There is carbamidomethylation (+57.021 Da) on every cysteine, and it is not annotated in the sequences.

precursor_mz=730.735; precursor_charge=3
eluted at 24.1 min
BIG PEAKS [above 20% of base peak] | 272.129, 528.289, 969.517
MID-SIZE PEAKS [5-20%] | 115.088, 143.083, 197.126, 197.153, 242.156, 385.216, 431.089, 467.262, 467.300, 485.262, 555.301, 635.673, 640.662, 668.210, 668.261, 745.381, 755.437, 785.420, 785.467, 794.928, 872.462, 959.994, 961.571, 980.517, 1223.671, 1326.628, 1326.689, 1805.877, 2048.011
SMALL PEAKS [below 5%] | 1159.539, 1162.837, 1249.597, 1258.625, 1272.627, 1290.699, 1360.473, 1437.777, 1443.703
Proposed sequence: LLEQASLPQLQPSSGIPQQR (90%)
Calculated mass: 2189.1804 Da
Matched intensity: 38%
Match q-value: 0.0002
Precursor neutral mass: 2189.183 Da
Order not shown by the fragments: L1-L7, P8-Q11, S14-I16, P17-R20
What each peak is: 467.262 int PQLQ; 485.262 y9^2; 528.289 y4; 755.437 b7; 785.420 y7; 872.462 y8; 969.517 y9

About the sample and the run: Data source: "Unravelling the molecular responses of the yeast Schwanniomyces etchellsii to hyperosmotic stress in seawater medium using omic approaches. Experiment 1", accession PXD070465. Sample conditions: organism: Schwanniomyces etchellsii; strain: CECT 11406; material: yeast cells. The proteins underwent trypsin digestion. Recorded on TripleTOF 6600+.